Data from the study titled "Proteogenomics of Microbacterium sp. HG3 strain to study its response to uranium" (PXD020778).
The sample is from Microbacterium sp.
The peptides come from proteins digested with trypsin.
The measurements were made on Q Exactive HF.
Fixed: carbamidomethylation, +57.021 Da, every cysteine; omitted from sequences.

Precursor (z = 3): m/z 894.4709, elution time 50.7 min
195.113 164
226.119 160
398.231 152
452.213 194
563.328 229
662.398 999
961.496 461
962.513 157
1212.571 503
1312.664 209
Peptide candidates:
* GIPPQELATSTGTVPRDPSDVPPPPR | 0.60
Neutral mass: 2680.391 Da
Marked peaks: int(PP) at 195.113, int(PQ) at 226.119, int(PPQE) at 452.213, y5 at 563.328, y6 at 662.398, y9 at 961.496, y25++ at 1312.664